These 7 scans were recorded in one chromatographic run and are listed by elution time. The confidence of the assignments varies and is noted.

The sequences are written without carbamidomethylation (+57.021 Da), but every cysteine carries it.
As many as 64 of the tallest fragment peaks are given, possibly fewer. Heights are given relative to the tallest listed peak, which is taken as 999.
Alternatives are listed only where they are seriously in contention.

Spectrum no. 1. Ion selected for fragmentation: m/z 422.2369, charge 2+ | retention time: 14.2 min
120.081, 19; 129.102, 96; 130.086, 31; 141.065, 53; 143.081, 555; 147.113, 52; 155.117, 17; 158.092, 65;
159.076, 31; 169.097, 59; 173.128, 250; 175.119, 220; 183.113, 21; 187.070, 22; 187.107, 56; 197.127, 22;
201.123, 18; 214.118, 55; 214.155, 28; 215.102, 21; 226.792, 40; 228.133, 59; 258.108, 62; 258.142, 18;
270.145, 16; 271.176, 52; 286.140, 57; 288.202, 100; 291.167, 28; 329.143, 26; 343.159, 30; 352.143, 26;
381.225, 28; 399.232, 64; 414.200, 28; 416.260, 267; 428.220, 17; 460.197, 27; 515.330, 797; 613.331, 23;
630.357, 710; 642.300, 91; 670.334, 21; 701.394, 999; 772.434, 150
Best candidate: AAADVQLR [99%]
Modifications: none
Mass error: -2.1 ppm
Bonds covered: 7 of 7
Source protein: Thiol:disulfide interchange protein DsbA (dsbA, P0AEG5)
Residues: 160-167
Observed mass: 842.459 Da
Stretches of unproven order: none
Marked peaks:
| m/z | ion |
|---|---|
| 701.394 | y(6) |
| 515.330 | y(4) |
| 630.357 | y(5) |
| 143.081 | b(2) |
| 416.260 | y(3) |
| 175.119 | y(1) |
| 772.434 | y(7) |
| 288.202 | y(2) |
| 158.092 | y(1)-NH3 |
| 399.232 | y(3)-NH3 |
| 258.108 | internal AAD |
| 228.133 | internal VQ |
| 286.140 | internal ADV |
| 187.107 | internal DV-CO |
| 214.118 | b(3) |
| 271.176 | y(2)-NH3 |
| 159.076 | internal AD-CO |
| 343.159 | internal DVQ |
| 414.200 | internal ADVQ |
| 329.143 | b(4) |
| 613.331 | y(5)-NH3 |
| 187.070 | internal AD |
| 215.102 | internal DV |

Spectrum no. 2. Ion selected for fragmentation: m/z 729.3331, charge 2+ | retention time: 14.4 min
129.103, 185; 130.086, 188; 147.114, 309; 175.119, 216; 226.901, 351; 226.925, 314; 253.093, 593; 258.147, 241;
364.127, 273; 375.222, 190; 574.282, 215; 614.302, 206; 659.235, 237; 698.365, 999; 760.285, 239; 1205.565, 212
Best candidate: HDENYTPPEVEK [90%]
Modifications: none
Mass error: +3.2 ppm
Bonds covered: 5 of 11
Source protein: Cytochrome c-type biogenesis protein CcmE (ccmE, P69492)
Residues: 130-141
Observed mass: 1456.652 Da
Stretches of unproven order: H1-D2, E3-Y5, P7-E9, V10-E11
Marked peaks:
| m/z | ion |
|---|---|
| 698.365 | y(6) |
| 253.093 | b(2) |
| 147.114 | y(1) |
| 364.127 | b(3)-H2O |
| 258.147 | y(2)-H2O |
| 760.285 | b(6) |
| 659.235 | b(5) |
| 1205.565 | y(10) |
| 375.222 | y(3) |
| 130.086 | y(1)-NH3 |
| 129.103 | y(1)-H2O |

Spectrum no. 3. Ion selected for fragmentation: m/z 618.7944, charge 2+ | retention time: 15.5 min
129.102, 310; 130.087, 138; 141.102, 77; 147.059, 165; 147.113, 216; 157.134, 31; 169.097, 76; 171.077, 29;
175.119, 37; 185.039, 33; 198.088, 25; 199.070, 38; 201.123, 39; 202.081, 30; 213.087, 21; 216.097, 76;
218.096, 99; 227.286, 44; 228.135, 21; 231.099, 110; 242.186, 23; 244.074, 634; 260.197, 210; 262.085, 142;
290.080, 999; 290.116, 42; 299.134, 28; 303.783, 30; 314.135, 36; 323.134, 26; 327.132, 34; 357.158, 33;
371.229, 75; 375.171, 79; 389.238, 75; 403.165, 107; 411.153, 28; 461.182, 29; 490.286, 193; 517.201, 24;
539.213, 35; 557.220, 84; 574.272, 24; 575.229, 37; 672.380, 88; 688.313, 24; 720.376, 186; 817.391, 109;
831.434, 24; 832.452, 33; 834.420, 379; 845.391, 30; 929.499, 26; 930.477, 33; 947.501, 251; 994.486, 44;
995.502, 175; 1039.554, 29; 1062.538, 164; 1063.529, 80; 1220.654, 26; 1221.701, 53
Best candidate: unassigned
Observed mass: 1235.574 Da

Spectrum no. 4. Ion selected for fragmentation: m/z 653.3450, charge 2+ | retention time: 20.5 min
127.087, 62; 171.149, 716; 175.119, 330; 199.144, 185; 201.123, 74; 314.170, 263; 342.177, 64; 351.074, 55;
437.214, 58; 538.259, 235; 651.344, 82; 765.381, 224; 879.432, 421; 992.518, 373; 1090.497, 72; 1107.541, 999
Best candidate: VVDLNNLTFDR [99%]
Modifications: none
Mass error: +2.3 ppm
Bonds covered: 8 of 10
Source protein: Tellurite methyltransferase (tehB, P25397)
Residues: 84-94
Observed mass: 1304.675 Da
Stretches of unproven order: F9-D10
Marked peaks:
| m/z | ion |
|---|---|
| 1107.541 | y(9) |
| 171.149 | a(2) |
| 879.432 | y(7) |
| 992.518 | y(8) |
| 175.119 | y(1) |
| 314.170 | b(3) |
| 538.259 | y(4) |
| 765.381 | y(6) |
| 199.144 | b(2) |
| 651.344 | y(5) |
| 342.177 | internal LNN |
| 437.214 | y(3) |

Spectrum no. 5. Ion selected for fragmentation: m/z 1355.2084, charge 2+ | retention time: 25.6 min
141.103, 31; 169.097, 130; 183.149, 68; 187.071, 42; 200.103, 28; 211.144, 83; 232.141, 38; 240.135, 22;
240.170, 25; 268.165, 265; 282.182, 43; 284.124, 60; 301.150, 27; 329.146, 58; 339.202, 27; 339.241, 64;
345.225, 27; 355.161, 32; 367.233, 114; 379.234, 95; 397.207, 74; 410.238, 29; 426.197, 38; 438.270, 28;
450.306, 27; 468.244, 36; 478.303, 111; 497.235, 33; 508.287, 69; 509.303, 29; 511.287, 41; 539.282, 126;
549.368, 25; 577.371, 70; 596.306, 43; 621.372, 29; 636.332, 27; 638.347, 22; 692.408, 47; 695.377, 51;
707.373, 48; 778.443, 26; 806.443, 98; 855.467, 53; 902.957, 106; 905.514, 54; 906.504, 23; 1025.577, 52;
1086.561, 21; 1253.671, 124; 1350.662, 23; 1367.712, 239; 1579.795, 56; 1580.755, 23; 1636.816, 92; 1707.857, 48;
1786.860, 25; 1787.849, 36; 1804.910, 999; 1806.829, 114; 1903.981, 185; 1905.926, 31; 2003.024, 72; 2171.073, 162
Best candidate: AAGEPLPAVVPAGPDNPMGLYALYIGR [99%]
Modifications: none
Mass error: +1.0 ppm
Bonds covered: 20 of 26
Source protein: Probable L,D-transpeptidase YbiS (ybiS, P0AAY0)
Residues: 163-189
Observed mass: 2708.402 Da
Stretches of unproven order: A1-G3, P14-D15, P17-M18, G19-L20, G26-R27
Marked peaks:
| m/z | ion |
|---|---|
| 1804.910 | y(17) |
| 268.165 | internal PAV |
| 1367.712 | y(12) |
| 1903.981 | y(18) |
| 169.097 | internal PA |
| 539.282 | b(6) |
| 1253.671 | y(11) |
| 367.233 | internal PAVV |
| 478.303 | internal PLPAV |
| 902.957 | y(17)^2 |
| 806.443 | b(9) |
| 379.234 | internal PLPA |
| 1636.816 | y(15) |
| 211.144 | internal PL |
| 397.207 | internal GEPL |
| 2003.024 | y(19) |
| 577.371 | internal PLPAVV |
| 508.287 | y(4) |
| 183.149 | internal PL-CO |
| 284.124 | internal GEP |
| 329.146 | b(4) |
| 1579.795 | y(14) |
| 905.514 | b(10) |
| 855.467 | y(7) |
| 1025.577 | y(9) |
| 1707.857 | y(16) |
| 707.373 | b(8) |
| 692.408 | y(6) |
| 282.182 | internal LPA |
| 187.071 | internal GE |
| 511.287 | a(6) |
| 426.197 | b(5) |
| 232.141 | y(2) |
| 355.161 | internal AGEP |
| 141.103 | internal PA-CO |
| 621.372 | y(5) |
| 200.103 | b(3) |
| 345.225 | y(3) |
| 301.150 | a(4) |
| 636.332 | b(7) |
| 778.443 | a(9) |

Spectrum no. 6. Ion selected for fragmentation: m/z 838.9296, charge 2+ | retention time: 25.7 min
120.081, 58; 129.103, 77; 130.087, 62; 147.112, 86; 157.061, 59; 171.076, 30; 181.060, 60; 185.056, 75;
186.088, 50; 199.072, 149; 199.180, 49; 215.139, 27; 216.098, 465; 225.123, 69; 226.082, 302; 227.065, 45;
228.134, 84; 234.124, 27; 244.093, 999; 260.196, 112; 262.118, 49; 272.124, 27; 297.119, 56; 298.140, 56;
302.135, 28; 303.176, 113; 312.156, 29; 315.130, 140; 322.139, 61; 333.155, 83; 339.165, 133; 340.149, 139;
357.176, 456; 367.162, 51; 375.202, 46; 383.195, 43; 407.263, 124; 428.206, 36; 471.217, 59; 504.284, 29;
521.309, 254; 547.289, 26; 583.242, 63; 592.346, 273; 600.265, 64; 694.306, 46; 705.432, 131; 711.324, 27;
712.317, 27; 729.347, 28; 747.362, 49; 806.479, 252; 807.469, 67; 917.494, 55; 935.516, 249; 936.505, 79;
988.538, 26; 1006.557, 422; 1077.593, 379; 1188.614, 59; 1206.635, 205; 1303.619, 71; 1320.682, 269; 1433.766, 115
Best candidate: NELNEAAETLANFLK [99%]
Modifications: none
Mass error: +1.7 ppm
Bonds covered: 13 of 14
Source protein: Phosphoheptose isomerase (gmhA, P63225)
Residues: 8-22
Observed mass: 1675.845 Da
Stretches of unproven order: N1-E2
Marked peaks:
| m/z | ion |
|---|---|
| 244.093 | b(2) |
| 216.098 | a(2) |
| 357.176 | b(3) |
| 1006.557 | y(9) |
| 1077.593 | y(10) |
| 226.082 | b(2)-H2O |
| 592.346 | y(5) |
| 1320.682 | y(12) |
| 521.309 | y(4) |
| 806.479 | y(7) |
| 935.516 | y(8) |
| 1206.635 | y(11) |
| 315.130 | internal NEA |
| 340.149 | b(3)-NH3 |
| 339.165 | b(3)-H2O |
| 705.432 | y(6) |
| 407.263 | y(3) |
| 1433.766 | y(13) |
| 260.196 | y(2) |
| 147.112 | y(1) |
| 228.134 | internal LN |
| 333.155 | internal ANF |
| 129.103 | y(1)-H2O |
| 600.265 | b(5) |
| 583.242 | b(5)-NH3 |
| 130.087 | y(1)-NH3 |
| 1188.614 | y(11)-H2O |
| 471.217 | b(4) |
| 120.081 | Imm-F |
| 297.119 | internal NEA-H2O |
| 917.494 | y(8)-H2O |
| 186.088 | internal AN |
| 262.118 | internal NF |
| 375.202 | internal NFL |
| 227.065 | b(2)-NH3 |
| 504.284 | y(4)-NH3 |
| 302.135 | internal AET |
| 272.124 | internal EAA |
| 234.124 | internal NF-CO |
| 215.139 | internal TL |
| 988.538 | y(9)-H2O |

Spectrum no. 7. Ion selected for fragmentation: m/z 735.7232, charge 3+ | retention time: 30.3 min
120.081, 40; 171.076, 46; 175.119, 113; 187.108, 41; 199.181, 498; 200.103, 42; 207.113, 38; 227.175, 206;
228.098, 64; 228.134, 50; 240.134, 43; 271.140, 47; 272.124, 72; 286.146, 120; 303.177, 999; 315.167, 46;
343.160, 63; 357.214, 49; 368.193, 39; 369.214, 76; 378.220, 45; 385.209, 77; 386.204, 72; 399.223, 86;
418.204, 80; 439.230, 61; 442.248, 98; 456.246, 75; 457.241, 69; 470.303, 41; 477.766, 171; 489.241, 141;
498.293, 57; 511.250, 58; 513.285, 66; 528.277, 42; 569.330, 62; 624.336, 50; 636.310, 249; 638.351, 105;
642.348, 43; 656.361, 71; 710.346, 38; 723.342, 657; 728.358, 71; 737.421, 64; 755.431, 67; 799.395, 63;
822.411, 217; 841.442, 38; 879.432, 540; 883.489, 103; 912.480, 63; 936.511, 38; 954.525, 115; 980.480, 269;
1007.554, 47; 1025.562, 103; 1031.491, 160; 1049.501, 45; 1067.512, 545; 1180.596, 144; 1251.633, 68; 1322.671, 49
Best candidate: no confident match
Observed mass: 2204.148 Da

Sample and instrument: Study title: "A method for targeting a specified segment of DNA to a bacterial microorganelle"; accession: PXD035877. The biological material was derived from Escherichia coli. Strep-Tactin XT affinity-purified microcompartments separated by SDS-PAGE; ~5 mm gel bands reduced, alkylated, trypsin digested; nano C18 LC with NanoMate electrospray, Bruker solariX XR FT-ICR, HCD MS/MS, Sequest HT search. Recorded for this sample: strain: JW0336 (Keio collection, lacI deletion); material: affinity-purified Pdu microcompartments; treatment: L-arabinose induction; dose: 0.4% L-arabinose; time: 1 h induction; medium: M9 minimal medium with 0.2% glucose; extract: SDS-PAGE gel band tryptic digest; method: nanoLC C18, solariX XR FT-ICR, HCD MS/MS. Proteins were proteolysed with trypsin. Which fragmentation method? HCD.